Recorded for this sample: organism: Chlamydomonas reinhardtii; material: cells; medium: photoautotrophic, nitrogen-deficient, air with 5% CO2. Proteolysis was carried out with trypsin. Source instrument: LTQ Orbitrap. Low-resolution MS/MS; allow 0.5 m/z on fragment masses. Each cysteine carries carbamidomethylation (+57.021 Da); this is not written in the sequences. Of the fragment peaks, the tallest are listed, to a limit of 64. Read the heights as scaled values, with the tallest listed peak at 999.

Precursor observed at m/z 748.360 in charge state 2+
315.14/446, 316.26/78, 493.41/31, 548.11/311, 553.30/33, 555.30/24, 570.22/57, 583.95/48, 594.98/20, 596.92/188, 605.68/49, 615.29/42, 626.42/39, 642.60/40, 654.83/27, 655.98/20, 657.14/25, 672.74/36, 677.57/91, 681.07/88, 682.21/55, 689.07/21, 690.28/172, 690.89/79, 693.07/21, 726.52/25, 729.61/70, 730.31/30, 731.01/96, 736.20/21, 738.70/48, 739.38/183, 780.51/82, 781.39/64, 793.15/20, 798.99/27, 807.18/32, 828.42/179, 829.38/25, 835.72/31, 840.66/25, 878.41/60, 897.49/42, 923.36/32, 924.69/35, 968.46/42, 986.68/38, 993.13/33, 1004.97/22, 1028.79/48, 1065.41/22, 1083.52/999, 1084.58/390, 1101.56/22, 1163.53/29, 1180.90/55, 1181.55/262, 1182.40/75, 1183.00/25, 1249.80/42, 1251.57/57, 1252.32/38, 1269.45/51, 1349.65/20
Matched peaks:
315.14  y3
923.36  y8
596.92  y11(2+)
828.42  b8
1181.55  b11
1349.65  b13
570.22  y6-98
924.69  y9-98
548.11  y11-98(2+)
555.30  b6-18
897.49  b9-98
968.46  b10-98
1083.52  b11-98
1163.53  b11-18
1251.57  b13-98
739.38  prec-18(2+)
829.38  b8 isotope
1084.58  b11-98 isotope
1182.40  b11 isotope
Candidates, best first:
1. TSDGLVRVS[Phospho]ADPAK - 0.99
Bonds covered: 5 of 13 | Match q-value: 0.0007 | Stretches of unproven order: T1-D3, G4-V6, R7-V8, S9-D11, P12-A13